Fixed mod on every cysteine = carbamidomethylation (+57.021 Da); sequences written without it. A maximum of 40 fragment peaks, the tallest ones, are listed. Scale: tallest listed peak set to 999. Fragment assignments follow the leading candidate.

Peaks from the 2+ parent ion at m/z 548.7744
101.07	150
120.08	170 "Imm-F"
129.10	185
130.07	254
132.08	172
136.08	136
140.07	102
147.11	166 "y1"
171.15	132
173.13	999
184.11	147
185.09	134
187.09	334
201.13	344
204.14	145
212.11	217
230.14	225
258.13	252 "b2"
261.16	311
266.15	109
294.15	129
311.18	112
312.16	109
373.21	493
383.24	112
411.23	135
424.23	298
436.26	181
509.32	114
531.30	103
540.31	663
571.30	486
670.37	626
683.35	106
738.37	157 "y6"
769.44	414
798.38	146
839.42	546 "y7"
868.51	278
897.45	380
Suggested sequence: AWTFQQGMK
Assignment confidence: 0.90
Elemental formula: C50H73N13O13S; Precursor mass error: +15.6 ppm; Matched intensity: 13%; Cleavages seen: 3 of 8; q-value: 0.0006; Source protein: Ribosome-binding ATPase YchF (engD, A0A1D2KFK5); Position in protein: 295-303; Neutral mass: 1095.534 Da

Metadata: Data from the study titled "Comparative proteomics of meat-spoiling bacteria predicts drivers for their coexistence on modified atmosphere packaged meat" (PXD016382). Proteolytic enzyme: trypsin. The spectra come from Q Exactive HF-X, and fragmentation was by HCD.